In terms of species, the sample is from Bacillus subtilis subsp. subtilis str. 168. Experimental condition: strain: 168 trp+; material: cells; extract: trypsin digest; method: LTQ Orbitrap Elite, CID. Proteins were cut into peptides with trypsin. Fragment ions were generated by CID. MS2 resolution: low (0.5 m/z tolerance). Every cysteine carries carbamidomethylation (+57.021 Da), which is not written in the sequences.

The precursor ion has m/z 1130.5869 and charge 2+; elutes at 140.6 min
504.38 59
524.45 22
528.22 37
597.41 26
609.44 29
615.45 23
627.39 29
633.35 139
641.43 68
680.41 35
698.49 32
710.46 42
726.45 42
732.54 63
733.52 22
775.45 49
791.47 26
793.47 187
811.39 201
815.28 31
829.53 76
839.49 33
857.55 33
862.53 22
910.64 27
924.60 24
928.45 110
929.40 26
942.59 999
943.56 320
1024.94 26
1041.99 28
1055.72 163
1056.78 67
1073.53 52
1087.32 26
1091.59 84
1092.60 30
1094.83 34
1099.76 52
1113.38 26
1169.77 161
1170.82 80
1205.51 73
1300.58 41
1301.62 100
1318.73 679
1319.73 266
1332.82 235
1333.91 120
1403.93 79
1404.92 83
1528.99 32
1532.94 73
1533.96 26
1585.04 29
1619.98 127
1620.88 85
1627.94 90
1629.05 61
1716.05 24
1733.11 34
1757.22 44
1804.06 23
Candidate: DELVAISEAYNIPLVETQAGK
Conf.: secure
Also possible: none
Modifications: none; Formula: C100H162N24O35; Explained intensity: 82%; From protein: 3D-(3,5/4)-trihydroxycyclohexane-1,2-dione hydrolase (iolD, P42415); Residues: 248-268; Protein's organism: Bacillus subtilis; Observed mass: 2259.159 Da; Residues the ladder does not order: D1-V4, P13-L14, T17-K21
Peaks accounted for: [(504.38, "y5"), (615.45, "y6-H2O"), (633.35, "y6"), (641.43, "b6"), (710.46, "b7-H2O"), (732.54, "y7"), (733.52, "y7 iso1"), (829.53, "a8"), (839.49, "b8-H2O"), (857.55, "b8"), (910.64, "b9-H2O"), (924.60, "y9-H2O"), (928.45, "b9"), (929.40, "b9 iso1"), (942.59, "y9"), (943.56, "y9 iso1"), (1055.72, "y10"), (1056.78, "y10 iso1"), (1073.53, "b10-H2O"), (1091.59, "b10"), (1092.60, "b10 iso1"), (1169.77, "y11"), (1170.82, "y11 iso1"), (1205.51, "b11"), (1301.62, "b12-NH3"), (1318.73, "b12"), (1319.73, "b12 iso1"), (1332.82, "y12"), (1333.91, "y12 iso1"), (1403.93, "y13"), (1404.92, "y13 iso1"), (1528.99, "b14"), (1532.94, "y14"), (1533.96, "y14 iso1"), (1619.98, "y15"), (1620.88, "y15 iso1"), (1627.94, "b15"), (1629.05, "b15 iso1"), (1716.05, "y16-NH3"), (1733.11, "y16"), (1804.06, "y17")]